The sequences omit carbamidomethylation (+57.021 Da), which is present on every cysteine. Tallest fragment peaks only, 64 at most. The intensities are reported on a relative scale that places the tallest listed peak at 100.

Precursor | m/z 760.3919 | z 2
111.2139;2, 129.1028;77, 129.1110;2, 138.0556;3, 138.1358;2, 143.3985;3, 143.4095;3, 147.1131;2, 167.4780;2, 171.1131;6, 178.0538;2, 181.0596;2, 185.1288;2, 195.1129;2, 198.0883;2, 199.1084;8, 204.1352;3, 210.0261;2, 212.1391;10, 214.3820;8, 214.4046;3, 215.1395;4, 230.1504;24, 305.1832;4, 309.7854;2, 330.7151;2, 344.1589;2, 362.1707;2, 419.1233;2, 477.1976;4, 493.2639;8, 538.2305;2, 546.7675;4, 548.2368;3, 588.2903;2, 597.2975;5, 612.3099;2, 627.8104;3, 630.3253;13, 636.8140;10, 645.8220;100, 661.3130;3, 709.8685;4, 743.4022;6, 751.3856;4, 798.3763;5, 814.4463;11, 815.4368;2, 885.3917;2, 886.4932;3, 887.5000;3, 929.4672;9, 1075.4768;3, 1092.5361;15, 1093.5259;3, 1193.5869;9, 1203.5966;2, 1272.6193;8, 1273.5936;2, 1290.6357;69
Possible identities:
1) TKPTYDALHSTTGK (prob. 0.99)
Modified residues: none
Calculated monoisotopic mass: 1518.7678 Da
Mass error: +0.9 ppm
Intensity explained: 84%
Bond coverage: 12 of 13
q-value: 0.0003
Organism: Danio rerio
Observed mass: 1518.769 Da
Stretches of unproven order: S10-T11
Peak labels: y1-H2O at 129.1028, y1 at 147.1131, int. PT-CO at 171.1131, int. AL at 185.1288, int. PT at 199.1084, y2 at 204.1352, b2-H2O at 212.1391, b2 at 230.1504, y3 at 305.1832, int. PTY-H2O at 344.1589, int. PTY at 362.1707, int. PTYD at 477.1976, y5 at 493.2639, y10++ at 546.7675, int. PTYDA at 548.2368, y11-H2O++ at 588.2903, y11++ at 597.2975, y6-H2O at 612.3099, y6 at 630.3253, y12-H2O++ at 636.8140, y12++ at 645.8220, y13++ at 709.8685, y7 at 743.4022, p-H2O++ at 751.3856, y8 at 814.4463, y9 at 929.4672, y10 at 1092.5361, y11 at 1193.5869, y12-H2O at 1272.6193, y12 at 1290.6357

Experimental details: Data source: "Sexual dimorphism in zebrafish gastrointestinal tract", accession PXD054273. This sample is of Danio rerio origin. Recorded for this sample: material: gastrointestinal tract. Proteolytic enzyme: trypsin. Mass spectrometer: Q Exactive HF. Fragmentation method: HCD.